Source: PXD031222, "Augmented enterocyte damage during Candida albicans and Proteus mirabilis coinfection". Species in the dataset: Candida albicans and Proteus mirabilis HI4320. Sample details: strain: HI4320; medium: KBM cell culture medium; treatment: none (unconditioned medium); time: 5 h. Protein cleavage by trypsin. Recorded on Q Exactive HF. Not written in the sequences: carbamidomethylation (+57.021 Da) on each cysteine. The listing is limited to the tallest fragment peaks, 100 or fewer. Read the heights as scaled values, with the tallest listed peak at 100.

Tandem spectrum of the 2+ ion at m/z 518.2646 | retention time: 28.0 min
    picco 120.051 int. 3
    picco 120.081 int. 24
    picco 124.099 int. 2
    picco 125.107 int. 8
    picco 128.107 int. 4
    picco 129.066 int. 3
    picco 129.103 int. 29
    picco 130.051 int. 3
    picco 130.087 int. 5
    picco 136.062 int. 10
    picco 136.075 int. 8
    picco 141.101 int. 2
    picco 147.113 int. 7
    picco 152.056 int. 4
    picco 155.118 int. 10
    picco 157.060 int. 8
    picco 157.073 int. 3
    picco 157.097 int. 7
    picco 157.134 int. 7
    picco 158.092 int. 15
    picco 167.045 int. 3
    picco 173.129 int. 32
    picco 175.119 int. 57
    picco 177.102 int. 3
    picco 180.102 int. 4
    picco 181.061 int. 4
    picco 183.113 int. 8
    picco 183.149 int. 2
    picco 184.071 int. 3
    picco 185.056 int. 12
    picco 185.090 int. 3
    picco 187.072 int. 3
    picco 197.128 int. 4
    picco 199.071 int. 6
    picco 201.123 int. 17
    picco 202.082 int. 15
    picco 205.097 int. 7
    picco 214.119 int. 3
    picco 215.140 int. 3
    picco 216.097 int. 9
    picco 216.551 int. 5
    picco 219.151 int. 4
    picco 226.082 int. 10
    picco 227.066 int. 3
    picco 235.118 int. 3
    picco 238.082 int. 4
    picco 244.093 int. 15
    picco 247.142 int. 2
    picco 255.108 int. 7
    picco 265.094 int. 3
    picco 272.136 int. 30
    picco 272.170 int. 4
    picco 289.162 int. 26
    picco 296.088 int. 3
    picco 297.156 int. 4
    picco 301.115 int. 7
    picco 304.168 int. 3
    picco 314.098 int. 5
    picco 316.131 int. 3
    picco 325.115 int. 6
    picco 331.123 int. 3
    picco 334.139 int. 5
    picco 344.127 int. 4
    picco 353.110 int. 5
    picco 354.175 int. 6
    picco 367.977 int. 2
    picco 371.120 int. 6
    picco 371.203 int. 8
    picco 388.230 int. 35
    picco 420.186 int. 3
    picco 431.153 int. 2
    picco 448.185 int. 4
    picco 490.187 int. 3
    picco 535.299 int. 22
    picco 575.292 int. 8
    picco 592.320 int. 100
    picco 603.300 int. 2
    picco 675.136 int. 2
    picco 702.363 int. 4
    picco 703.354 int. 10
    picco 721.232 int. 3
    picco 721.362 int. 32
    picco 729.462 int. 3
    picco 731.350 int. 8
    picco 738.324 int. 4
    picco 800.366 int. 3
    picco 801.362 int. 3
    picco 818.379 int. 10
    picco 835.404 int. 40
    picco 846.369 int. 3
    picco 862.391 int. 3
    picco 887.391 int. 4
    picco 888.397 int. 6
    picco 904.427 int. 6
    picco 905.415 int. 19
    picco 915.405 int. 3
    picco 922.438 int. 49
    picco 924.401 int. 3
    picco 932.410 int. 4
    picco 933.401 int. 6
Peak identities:
y1	175.119
y2	289.162
y3	388.230
y4	535.299
y5	592.320
y6	721.362
y7	835.404
y8	922.438
b2	201.123
y1-NH3	158.092
y2-NH3	272.136
y3-NH3	371.203
y5-NH3	575.292
y6-H2O	703.354
y7-NH3	818.379
y8-H2O	904.427
y8-NH3	905.415
b2-H2O	183.113
b3-H2O	297.156
a2	173.129
internal-GF-CO	177.102
internal-SN-H2O	184.071
internal-EG	187.072
internal-SN	202.082
internal-GF	205.097
internal-VN	214.119
internal-NE-CO	216.097
internal-FV-CO	219.151
internal-NE-H2O	226.082
internal-NE	244.093
internal-FV	247.142
internal-NEG	301.115
internal-GFV	304.168
internal-EGF-H2O	316.131
internal-SNE	331.123
internal-EGF	334.139
internal-NEGF	448.185
immonium F	120.081
Assignment: LSNEGFVNR
Confidence: 0.99
Modifications: none
Theoretical neutral mass: 1034.5145 Da
Error: +0.1 ppm
Matched intensity: 68%
Organism: Proteus mirabilis
Precursor neutral mass: 1034.515 Da
Residues the ladder does not order: none